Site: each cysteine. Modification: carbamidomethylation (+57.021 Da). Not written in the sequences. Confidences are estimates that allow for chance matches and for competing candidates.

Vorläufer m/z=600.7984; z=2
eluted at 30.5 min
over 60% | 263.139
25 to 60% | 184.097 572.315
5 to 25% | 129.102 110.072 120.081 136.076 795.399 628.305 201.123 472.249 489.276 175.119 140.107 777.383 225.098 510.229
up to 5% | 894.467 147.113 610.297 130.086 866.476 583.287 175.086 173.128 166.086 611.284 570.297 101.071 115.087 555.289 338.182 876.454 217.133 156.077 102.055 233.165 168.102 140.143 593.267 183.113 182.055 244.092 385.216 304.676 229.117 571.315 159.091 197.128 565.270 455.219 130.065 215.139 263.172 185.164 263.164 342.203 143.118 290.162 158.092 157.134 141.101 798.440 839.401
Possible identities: {"HSIGDTK[+100.0160]VPF": "90%"}
PTMs: succinylation on K7 | Chemical formula: C54H81N13O18 | Error: -0.0 ppm | Explained intensity: 39% | Backbone bonds with an ion: 7 of 9 | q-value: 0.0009 | Source protein: Glutaminase kidney isoform, mitochondrial (Gls, D3Z7P3) | Position in protein: 278-287 | Measured neutral mass: 1199.582 Da | Order not fixed by the main ion series: H1-S2, G4-D5
Annotated peaks: 110.072 = immonium H, 120.081 = immonium F, 166.086 = y1+, 225.098 = b2+, 263.139 = y2+, 338.182 = b3+, 510.229 = b5+, 583.287 = a6+, 593.267 = b6-H2O+, 611.284 = b6+, 839.401 = b7+

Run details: Derived from Mus musculus. Sample details: strain: C57BL/6; material: brain tissue; treatment: sham (saline injection); time: 3 days after surgery; extract: succinyllysine-enriched peptides. Protein digestion was performed with trypsin. Setup: Q Exactive HF, HCD.